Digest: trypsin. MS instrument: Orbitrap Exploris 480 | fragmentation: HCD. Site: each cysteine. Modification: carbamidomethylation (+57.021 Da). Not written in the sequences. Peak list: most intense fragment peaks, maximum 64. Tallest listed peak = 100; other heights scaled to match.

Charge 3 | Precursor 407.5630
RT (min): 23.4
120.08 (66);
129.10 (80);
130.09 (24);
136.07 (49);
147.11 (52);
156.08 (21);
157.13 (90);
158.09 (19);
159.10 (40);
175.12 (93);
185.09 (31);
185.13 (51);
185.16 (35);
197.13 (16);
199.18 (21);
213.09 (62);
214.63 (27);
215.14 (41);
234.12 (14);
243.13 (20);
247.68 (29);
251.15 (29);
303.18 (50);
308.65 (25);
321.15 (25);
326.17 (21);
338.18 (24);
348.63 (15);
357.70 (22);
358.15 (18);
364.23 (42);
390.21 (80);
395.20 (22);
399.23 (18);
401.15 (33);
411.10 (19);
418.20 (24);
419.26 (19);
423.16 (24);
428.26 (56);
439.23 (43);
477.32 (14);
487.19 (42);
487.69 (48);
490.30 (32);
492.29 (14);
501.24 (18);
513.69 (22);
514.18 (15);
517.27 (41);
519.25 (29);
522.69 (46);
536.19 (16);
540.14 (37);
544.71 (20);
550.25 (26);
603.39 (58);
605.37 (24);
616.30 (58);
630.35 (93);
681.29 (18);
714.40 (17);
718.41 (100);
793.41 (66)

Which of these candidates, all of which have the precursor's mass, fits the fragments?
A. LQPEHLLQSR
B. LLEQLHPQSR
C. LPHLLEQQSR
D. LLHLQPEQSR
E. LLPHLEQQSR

Answer: D
b and y ions matched to peaks: 2 for A, 2 for B, 2 for C, 8 for D and 2 for E.

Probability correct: 0.98
Peak assignments:
ion	m/z
y1	175.12
y3	390.21
y5	616.30
b3	364.23
y4	519.25
y5^2+	308.65
b5	605.37
a2	199.18
y1-17	158.09
y4-18	501.24
b4	477.32